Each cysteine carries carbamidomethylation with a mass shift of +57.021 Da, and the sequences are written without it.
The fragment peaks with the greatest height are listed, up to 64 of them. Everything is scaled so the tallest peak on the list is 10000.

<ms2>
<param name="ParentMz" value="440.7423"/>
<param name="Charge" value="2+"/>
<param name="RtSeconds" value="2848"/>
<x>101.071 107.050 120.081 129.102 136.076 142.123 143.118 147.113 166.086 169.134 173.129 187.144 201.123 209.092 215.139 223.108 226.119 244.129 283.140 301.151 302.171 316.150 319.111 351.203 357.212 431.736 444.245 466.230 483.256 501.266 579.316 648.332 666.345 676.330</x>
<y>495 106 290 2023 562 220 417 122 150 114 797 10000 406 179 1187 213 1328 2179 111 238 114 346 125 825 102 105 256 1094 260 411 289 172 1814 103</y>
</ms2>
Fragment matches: 166.086: y1 +F | 223.108: y2 +G | 351.203: y3 +K | 466.230: y4 +D | 579.316: y5 +I | 666.345: y6 +S | 215.139: b2 +TL | 302.171: b3 +S | 648.332: y6-H2O | 187.144: a2 | 431.736: precursor-H2O^2 | 173.129: internal-LS-CO | 201.123: internal-LS | 244.129: internal-DK | 301.151: internal-DKG | 316.150: internal-SID | 357.212: internal-IDK | 444.245: internal-SIDK | 120.081: imm(F)
Top hit: TLSIDKGF
Certainty: 0.99
Alternative assignments: none
PTMs: none
Mass error: -0.2 ppm
Bonds covered: 6 of 7
Protein match: ATP-dependent 6-phosphofructokinase, liver type (Pfkl, P12382)
Residues: 773-780
Protein's organism: Mus musculus
Residues whose order the peaks leave open: T1-L2

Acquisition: Species sampled: Mus musculus. The sample: strain: E14 mouse embryonic stem cells; material: cell lysate; genotype: stable expression of human PADI4; extract: cyclic peptide pull-down. Enzyme: trypsin. Instrument: Q Exactive, HCD.